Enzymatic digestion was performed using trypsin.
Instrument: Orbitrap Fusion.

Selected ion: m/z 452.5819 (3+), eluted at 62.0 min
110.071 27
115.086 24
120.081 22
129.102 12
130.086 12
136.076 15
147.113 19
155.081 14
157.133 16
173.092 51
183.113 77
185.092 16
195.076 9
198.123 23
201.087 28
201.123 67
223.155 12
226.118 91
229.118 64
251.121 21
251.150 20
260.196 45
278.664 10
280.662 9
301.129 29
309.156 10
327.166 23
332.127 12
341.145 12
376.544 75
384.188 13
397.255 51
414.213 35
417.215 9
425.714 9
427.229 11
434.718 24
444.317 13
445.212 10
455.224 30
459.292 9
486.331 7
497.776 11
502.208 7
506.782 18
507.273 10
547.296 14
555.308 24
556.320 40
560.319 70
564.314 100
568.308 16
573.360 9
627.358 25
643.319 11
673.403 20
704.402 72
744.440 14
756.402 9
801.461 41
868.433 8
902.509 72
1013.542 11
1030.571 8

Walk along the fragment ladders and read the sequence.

The neutral mass of the precursor (m/z 452.5819, 3+) is 1354.724 Da.

y fragments, read from the C-terminus, starting with one water and one proton (19.018):
y1 147.113: +128.095 = K
y2 260.196: +113.083 = L/I
y3 397.255: +137.059 = H
y4 560.319: +163.064 = Y
y5 673.403: +113.084 = L/I
y6 744.440: +71.037 = A
y7 801.461: +57.021 = G
y8 902.509: +101.048 = T
y9 1030.571: +128.062 = Q
Beyond the last y ion, up to the whole peptide (MH+): 325.16 = residues left unassigned

Result: [325.16 Da]QTGALYHLK, incomplete where a mass is shown. L = Leu or Ile.

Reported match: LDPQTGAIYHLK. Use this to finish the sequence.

325.16 Da is LDP, whose residues add up to 325.164.
Whole peptide: calculated 1354.725 Da, measured 1354.724.

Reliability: 0.99
Peak assignments:
* 564.314 = y10++
* 226.118 = internal PQ
* 376.544 = y10+++
* 902.509 = y8
* 560.319 = y4
* 201.123 = a2
* 229.118 = b2
* 397.255 = y3
* 260.196 = y2
* 801.461 = y7
* 414.213 = internal IYH
* 455.224 = internal PQTGA
* 301.129 = internal YH
* 110.071 = immonium H
* 555.308 = y10-H2O++
* 198.123 = internal PQ-CO
* 327.166 = internal PQT
* 251.150 = internal HL
* 673.403 = y5
* 147.113 = y1
* 506.782 = y9-H2O++
* 568.308 = internal PQTGAI
* 136.076 = immonium Y
* 744.440 = y6
* 384.188 = internal PQTG
* 129.102 = y1-H2O
* 130.086 = y1-NH3
* 223.155 = internal HL-CO
* 341.145 = internal DPQ
* 1013.542 = y9-NH3
* 507.273 = y9-NH3++
* 309.156 = internal PQT-H2O
* 280.662 = y4++
* 1030.571 = y9